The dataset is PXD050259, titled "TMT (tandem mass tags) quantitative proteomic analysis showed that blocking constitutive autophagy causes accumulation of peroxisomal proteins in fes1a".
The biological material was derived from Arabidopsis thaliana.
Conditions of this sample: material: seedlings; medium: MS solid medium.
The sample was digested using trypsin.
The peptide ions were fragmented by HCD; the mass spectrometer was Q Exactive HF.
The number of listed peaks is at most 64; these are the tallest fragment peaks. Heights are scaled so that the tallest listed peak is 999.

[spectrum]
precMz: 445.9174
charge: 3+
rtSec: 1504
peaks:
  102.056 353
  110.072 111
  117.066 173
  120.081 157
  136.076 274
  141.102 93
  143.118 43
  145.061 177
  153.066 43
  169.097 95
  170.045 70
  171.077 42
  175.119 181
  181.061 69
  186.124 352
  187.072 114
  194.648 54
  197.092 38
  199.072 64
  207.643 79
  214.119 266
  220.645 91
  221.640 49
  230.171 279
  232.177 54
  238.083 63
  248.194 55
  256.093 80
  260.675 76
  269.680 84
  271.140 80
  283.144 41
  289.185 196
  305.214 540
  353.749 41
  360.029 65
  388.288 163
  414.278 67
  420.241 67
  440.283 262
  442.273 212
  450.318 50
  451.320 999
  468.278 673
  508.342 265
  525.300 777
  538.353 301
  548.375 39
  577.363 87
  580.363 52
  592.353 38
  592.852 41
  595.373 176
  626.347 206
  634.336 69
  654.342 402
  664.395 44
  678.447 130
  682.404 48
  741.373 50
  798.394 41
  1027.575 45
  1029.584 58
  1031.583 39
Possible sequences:
1) [TMTpro]-YGESGSK[TMTpro]	secure
Mass error: -1.8 ppm
Share of listed intensity explained: 60%
Bond coverage: 6 of 6
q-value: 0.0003
From protein: ATP synthase subunit delta, chloroplastic (ATPD, Q9SSS9)
Residues: 202-208
Species: Arabidopsis thaliana
Order not shown by the fragments: none
Marked peaks:
E immonium 102.06
SG-CO internal 117.07
Y immonium 136.08
SG internal 145.06
GE internal 187.07
y(2)-H2O(2+) 260.68
y(2)(2+) 269.68
y(3)-H2O(2+) 289.19
intact tag 305.21
a(1) 440.28
y(1) 451.32
b(1) 468.28
b(2) 525.30
y(2) 538.35
y(3)-H2O 577.36
y(3) 595.37
a(3) 626.35
b(3) 654.34
y(4)-H2O 664.40
y(4) 682.40
b(4) 741.37
b(5) 798.39